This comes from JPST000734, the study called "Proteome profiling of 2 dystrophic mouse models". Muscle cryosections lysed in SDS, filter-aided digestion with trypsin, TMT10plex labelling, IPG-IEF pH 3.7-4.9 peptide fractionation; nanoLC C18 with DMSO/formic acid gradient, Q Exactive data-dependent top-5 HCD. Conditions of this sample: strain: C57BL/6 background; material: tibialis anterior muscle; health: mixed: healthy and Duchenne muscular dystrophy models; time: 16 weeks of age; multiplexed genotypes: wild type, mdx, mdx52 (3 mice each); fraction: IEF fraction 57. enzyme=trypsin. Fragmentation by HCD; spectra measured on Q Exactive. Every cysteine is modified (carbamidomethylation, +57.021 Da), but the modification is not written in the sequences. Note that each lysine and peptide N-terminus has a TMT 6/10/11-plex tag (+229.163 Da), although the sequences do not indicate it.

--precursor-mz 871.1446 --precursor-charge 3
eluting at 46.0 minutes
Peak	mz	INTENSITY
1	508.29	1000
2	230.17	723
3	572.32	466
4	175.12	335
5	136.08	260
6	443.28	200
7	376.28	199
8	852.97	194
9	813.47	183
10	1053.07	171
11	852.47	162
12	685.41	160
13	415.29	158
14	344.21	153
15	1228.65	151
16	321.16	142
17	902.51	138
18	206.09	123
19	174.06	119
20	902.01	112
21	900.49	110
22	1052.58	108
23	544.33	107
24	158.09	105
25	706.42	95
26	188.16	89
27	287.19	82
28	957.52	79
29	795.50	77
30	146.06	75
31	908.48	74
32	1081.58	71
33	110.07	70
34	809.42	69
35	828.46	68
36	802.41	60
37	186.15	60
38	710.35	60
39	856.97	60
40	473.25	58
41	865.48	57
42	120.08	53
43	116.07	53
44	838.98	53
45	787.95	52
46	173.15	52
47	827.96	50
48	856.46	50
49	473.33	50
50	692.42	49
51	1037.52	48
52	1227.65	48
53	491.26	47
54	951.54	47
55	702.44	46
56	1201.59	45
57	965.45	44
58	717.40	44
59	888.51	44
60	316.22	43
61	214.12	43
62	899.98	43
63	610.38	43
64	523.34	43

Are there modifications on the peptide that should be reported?
Negative.

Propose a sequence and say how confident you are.
GGVELQSGPKYEVVSDGLYR
Estimated confidence: 99%

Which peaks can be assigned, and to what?
y4 at 508.29 | cleaved tag at 230.17 | b4 at 572.32 | y1 at 175.12 | immonium Y at 136.08 | b3 at 443.28 | b12++ isotope at 852.97 | b6 at 813.47 | b16++ isotope at 1053.07 | b12++ at 852.47 | b5 at 685.41 | a3 at 415.29 | b2 at 344.21 | y2-NH3 at 321.16 | b13++ isotope at 902.51 | b13++ at 902.01 | b7 at 900.49 | b16++ at 1052.58 | a4 at 544.33 | y1-NH3 at 158.09 | b10++ at 706.42 | b1 at 287.19 | b8 at 957.52 | y8 at 908.48 | y7 at 809.42 | y12++ isotope at 828.46 | y6 at 710.35 | y13++ isotope at 856.97 | b11++ at 787.95 | y12++ at 827.96 | y13++ at 856.46 | y9 at 1037.52 | y4-NH3 at 491.26 | b14++ at 951.54 | a2 at 316.22 | y14++ at 899.98

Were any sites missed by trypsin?
1 in total, after K10.

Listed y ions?
y1, y4, y6, y7, y8, y9, y12, y13 and y14.

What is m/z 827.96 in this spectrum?
Peak at m/z 827.96, assigned y12++: the last 12 residues (PKYEVVSDGLYR), charge 2+.

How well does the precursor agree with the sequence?
The calculated m/z is 871.1426, so the error is +2.3 ppm.